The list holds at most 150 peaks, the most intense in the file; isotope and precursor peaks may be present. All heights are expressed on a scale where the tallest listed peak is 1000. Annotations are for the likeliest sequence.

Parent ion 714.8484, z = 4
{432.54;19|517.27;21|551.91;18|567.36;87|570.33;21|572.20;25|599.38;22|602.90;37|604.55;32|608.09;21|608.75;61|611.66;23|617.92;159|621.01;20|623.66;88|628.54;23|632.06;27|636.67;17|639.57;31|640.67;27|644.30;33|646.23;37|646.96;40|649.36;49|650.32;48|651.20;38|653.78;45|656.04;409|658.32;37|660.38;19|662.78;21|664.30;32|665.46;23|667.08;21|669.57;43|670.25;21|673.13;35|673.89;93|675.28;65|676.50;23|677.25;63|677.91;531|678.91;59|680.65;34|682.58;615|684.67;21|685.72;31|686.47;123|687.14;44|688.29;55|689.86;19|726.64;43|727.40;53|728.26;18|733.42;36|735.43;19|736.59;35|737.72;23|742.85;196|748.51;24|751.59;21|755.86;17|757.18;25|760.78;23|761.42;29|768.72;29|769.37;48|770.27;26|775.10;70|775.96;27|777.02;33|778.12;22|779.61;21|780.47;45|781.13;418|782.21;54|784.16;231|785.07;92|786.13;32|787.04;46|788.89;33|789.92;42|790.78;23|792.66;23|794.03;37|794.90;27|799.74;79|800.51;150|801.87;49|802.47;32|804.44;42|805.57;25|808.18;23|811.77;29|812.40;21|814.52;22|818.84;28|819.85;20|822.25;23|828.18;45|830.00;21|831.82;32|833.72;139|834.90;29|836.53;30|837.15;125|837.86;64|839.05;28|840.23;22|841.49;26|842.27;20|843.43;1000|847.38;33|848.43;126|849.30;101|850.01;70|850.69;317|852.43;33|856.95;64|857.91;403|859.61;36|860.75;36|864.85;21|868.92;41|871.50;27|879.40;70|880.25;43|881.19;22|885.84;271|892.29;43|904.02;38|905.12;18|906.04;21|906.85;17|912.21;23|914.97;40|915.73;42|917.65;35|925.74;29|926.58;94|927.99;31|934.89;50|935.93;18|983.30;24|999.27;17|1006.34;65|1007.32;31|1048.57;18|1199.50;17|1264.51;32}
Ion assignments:
- y5, 517.27
- y7, 761.42
- y14²⁺, 833.72
- b14²⁺, 784.16
- b16³⁺, 617.92
- b17³⁺, 656.04
- b20³⁺, 781.13
- b23³⁺, 885.84
- b15-H2O²⁺, 848.43
- b15²⁺ or y22³⁺, 857.91
Top candidate: DAVTRRSLGYAYVNFHNMEDGEKAL (99%)
Modifications: none
Molecular formula: C124H190N36O40S
Intensity explained: 22%
Bonds covered: 7 of 24
Protein match: Polyadenylate-binding protein, cytoplasmic and nuclear (pab1, P31209)
Residues: 114-138
Precursor neutral mass: 2855.364 Da
Order not fixed by the main ion series: D1-A11, Y12-N14, F15-H16, E19-D20, G21-K23, A24-L25

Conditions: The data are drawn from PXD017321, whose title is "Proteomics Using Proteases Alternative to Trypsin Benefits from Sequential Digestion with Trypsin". The origin of the sample is Schizosaccharomyces pombe OY26. The sample: strain: oy26; material: whole cell lysate; extract: in-gel digest with AspN. The peptides result from digestion with Asp-N. The peptide ions were fragmented by CID; the mass spectrometer was LTQ Orbitrap Elite. Fragments were measured at unit resolution, so match them within 0.5 m/z.